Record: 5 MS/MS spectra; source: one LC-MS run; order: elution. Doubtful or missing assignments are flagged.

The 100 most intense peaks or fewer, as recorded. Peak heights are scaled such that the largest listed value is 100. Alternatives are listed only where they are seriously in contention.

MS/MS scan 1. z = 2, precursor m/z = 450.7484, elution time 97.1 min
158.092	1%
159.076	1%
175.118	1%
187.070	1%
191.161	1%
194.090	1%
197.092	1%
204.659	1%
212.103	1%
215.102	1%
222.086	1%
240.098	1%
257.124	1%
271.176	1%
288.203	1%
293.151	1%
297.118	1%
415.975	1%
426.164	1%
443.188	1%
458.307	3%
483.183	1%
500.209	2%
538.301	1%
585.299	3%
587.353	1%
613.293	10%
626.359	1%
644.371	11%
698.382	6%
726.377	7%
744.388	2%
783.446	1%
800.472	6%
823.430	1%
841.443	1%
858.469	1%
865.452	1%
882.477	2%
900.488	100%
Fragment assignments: 175.12 -> y1, 288.20 -> y2, 587.35 -> y5, 644.37 -> y6, 257.12 -> b2, 613.29 -> b6, 726.38 -> b7, 158.09 -> y1-NH3, 271.18 -> y2-NH3, 626.36 -> y6-H2O, 240.10 -> b2-NH3, 297.12 -> b3-NH3, 585.30 -> a6, 698.38 -> a7, 900.49 -> prec
Proposed peptides:
- QQGLEGLR (confidence 75%)

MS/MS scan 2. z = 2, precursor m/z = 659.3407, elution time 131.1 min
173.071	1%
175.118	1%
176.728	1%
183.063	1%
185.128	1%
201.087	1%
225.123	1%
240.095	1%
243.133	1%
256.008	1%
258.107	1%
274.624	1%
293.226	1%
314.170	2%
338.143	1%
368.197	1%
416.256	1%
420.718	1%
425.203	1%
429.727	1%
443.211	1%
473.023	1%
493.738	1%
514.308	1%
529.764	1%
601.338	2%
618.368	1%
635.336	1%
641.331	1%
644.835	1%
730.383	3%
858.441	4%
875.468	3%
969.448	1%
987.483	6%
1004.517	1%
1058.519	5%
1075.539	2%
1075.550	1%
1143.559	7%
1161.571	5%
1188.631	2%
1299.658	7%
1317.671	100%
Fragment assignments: 175.12 -> y1, 618.37 -> y5, 875.47 -> y7, 1004.52 -> y8, 1075.55 -> y9, 1188.63 -> y10, 243.13 -> b2, 314.17 -> b3, 443.21 -> b4, 1143.56 -> b10, 514.31 -> y4-NH3, 601.34 -> y5-NH3, 730.38 -> y6-NH3, 858.44 -> y7-NH3, 429.73 -> y7-NH3^2+, 987.48 -> y8-NH3, 1058.52 -> y9-NH3, 529.76 -> y9-NH3^2+, 225.12 -> b2-H2O, 425.20 -> b4-H2O, 969.45 -> b9-H2O, 1317.67 -> prec
Proposed peptides:
- [+42.0106]-SLAEQESSLRR (confidence 99%)
Protein match: Conditional loss-of-growth 1 (LOC112276677, A0A2K1IFS7)
Residues: 2-12

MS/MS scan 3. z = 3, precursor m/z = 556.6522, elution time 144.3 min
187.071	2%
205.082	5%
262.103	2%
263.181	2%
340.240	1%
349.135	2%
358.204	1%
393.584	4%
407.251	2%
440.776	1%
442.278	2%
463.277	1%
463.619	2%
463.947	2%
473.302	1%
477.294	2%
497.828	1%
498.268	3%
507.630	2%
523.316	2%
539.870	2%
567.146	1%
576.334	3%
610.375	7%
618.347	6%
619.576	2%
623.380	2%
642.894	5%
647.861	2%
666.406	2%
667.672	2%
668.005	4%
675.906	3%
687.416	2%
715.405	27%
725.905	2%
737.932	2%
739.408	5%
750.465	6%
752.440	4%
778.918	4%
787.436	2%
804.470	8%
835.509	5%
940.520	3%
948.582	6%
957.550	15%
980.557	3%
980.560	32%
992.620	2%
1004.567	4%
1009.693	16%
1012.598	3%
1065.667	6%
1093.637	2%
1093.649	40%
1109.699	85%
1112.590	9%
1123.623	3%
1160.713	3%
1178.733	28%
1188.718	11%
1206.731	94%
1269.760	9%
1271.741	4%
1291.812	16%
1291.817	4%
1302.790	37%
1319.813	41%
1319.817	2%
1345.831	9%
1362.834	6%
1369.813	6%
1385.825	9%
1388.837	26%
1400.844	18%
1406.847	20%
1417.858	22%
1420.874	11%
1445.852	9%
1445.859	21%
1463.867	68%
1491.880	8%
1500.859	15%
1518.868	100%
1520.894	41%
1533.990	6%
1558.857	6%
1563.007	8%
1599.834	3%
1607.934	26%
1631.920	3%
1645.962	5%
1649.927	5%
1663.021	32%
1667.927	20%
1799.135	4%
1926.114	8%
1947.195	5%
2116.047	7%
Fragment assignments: nothing assigned
Proposed peptides: unknown

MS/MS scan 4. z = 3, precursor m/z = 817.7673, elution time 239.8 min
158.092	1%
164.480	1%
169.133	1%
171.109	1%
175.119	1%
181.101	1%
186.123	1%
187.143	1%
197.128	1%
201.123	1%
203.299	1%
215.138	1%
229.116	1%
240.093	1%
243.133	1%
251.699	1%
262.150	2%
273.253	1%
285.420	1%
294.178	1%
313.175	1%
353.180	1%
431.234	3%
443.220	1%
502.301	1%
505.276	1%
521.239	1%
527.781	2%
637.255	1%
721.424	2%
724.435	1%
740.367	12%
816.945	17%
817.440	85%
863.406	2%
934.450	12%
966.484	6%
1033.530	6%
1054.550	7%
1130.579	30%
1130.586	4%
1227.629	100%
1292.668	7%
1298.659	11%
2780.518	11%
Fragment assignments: 175.12 -> y1, 262.15 -> y2, 863.41 -> y8, 934.45 -> y9, 1033.53 -> y10, 1130.58 -> y11, 1227.63 -> y12, 1298.66 -> y13, 243.13 -> b2, 1054.55 -> b9, 158.09 -> y1-NH3, 215.14 -> a2, 169.13 -> int PV-CO, 197.13 -> int PV, 201.12 -> int SL, 294.18 -> int PPV, 443.22 -> int QSLN
Proposed peptides:
- LELQQSLNQVAPPVASNALTDSR (confidence 90%)
Protein match: Uncharacterized protein (LOC112288552, A0A2K1JVS8)
Residues: 195-217

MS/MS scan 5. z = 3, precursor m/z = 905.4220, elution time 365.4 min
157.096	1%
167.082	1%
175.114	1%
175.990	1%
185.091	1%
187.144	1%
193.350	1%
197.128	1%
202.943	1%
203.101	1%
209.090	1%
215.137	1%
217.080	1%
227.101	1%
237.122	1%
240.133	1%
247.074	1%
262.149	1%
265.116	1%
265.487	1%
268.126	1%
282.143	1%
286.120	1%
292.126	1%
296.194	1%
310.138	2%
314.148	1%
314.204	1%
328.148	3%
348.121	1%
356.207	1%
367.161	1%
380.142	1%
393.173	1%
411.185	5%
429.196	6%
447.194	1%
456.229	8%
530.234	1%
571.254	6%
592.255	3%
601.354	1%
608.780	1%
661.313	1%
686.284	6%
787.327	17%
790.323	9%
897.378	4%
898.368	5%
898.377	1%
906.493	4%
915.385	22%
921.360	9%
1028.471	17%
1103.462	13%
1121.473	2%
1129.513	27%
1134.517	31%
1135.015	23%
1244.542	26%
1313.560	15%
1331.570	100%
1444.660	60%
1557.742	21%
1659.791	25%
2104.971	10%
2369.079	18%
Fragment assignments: 262.15 -> y2, 456.23 -> y4, 571.25 -> y5, 686.28 -> y6, 787.33 -> y7, 915.39 -> y8, 1028.47 -> y9, 1129.51 -> y10, 1244.54 -> y11, 1331.57 -> y12, 1444.66 -> y13, 1557.74 -> y14, 2104.97 -> y19, 1134.52 -> y20^2+, 2369.08 -> y21, 897.38 -> y8-H2O, 1313.56 -> y12-H2O, 227.10 -> b2-H2O, 328.15 -> b3-H2O, 429.20 -> b4-H2O, 592.26 -> b5-H2O, 185.09 -> int TT-H2O, 187.14 -> int TL-CO, 197.13 -> int TL-H2O, 203.10 -> int TT, 215.14 -> int TL, 217.08 -> int TD, 237.12 -> int TY-CO, 247.07 -> int DM, 265.12 -> int TY, 296.19 -> int VTL-H2O, 314.20 -> int VTL, 348.12 -> int TDM, 380.14 -> int YTD, 898.38 -> y8-H2O M+1, 1135.02 -> y20^2+ M+1
Proposed peptides:
- [+42.0106]-TTTTYTDMVTLLSDTLQTDDGHSR (confidence 99%)
Protein match: Pyruvate kinase (LOC112286572, A0A2K1K1G8)
Residues: 2-25

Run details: The sample was obtained from Physcomitrium patens. Enzyme used for proteolysis: trypsin. The experiment used LTQ Orbitrap Velos as its mass spectrometer.